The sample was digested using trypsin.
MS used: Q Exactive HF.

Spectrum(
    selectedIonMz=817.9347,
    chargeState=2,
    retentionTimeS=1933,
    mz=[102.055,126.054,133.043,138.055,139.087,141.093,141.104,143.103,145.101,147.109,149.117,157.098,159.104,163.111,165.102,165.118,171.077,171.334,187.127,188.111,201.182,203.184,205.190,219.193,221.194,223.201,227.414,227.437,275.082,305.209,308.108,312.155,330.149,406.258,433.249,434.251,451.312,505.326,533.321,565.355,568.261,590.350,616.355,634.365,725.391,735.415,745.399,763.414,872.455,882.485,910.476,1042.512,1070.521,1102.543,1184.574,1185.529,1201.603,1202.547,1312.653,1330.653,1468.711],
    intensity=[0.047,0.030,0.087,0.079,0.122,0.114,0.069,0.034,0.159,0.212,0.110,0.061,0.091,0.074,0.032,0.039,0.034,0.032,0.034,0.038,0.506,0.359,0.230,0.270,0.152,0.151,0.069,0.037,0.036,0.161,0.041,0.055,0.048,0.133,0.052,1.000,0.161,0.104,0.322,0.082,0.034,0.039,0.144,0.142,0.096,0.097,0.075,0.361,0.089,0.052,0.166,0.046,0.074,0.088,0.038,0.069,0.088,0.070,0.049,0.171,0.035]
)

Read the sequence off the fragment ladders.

Precursor at m/z 817.9347 and 2+, hence neutral mass 1633.855 Da.

The y series is read from the C-terminus and starts from water plus a proton (19.018):
y1 451.312: +432.294 = K(+304.21)
y2 565.355: +114.043 = N
y3 725.391: +160.036 = C(+57.02)
y4 872.455: +147.064 = F
y6 1102.543: +230.088 = perhaps E + T (order unknown)
y7 1201.603: +99.060 = V
Final y -> MH+: 433.26 = E with the terminal +304.21

b series, N-terminal residue first, counted from a proton (1.007):
b1 434.251: +433.244 = E with the terminal +304.21
b2 533.321: +99.070 = V
b3 634.365: +101.044 = T
b4 763.414: +129.049 = E
b5 910.476: +147.062 = F
b6 1070.521: +160.045 = C(+57.02)
b7 1184.574: +114.053 = N
Subtract the last b ion from the whole peptide (MH+, less water): 432.28 = K(+304.21)

Matched to (+304.21)-EVTEFC(+57.02)NK(+304.21), 1633.860 Da calc.

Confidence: 0.99
Fragment assignments: 102.055 (imm. E), 133.043 (imm. C(cam)), 305.209 (whole tag), 406.258 (a1), 434.251 (b1), 451.312 (y1), 505.326 (a2), 533.321 (b2), 565.355 (y2), 616.355 (b3-H2O), 634.365 (b3), 725.391 (y3), 735.415 (a4), 745.399 (b4-H2O), 763.414 (b4), 872.455 (y4), 882.485 (a5), 910.476 (b5), 1042.512 (a6), 1070.521 (b6), 1102.543 (y6), 1184.574 (b7), 1201.603 (y7)